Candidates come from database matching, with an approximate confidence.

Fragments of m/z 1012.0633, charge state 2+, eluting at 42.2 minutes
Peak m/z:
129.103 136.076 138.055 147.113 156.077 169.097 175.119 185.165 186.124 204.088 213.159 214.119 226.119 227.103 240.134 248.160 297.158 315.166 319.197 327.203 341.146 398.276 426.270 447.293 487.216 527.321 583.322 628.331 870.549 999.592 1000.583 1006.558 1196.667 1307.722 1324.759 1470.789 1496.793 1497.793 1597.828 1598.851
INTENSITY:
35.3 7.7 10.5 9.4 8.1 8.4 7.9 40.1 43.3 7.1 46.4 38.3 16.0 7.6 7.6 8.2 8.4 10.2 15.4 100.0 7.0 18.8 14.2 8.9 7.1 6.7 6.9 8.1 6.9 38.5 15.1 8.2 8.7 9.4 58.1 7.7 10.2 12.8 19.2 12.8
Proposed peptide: IVNVTGDPIDERGPIKATK
Chance of being right: 0.99
Mass error: +0.5 ppm
Bonds covered: 11 of 18
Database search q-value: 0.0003
Peak assignments:
mz,ion
129.103,y1-H2O
147.113,y1
185.165,a2
186.124,internal-VN-CO
213.159,b2
214.119,internal-VN
248.160,y2
297.158,internal-NVT-H2O
315.166,internal-NVT
319.197,y3
327.203,b3
398.276,a4
426.270,b4
447.293,y4
527.321,b5
870.549,y8
999.592,y9
1307.722,y12-NH3
1324.759,y12
1496.793,y14
1497.793,y14 isotope

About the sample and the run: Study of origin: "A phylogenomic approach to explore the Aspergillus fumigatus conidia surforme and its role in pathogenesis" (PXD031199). Conditions of this sample: material: conidial surface peptides (trypsin shaving); medium: potato dextrose agar. The digesting enzyme was trypsin. Instrument for these spectra: Q Exactive HF.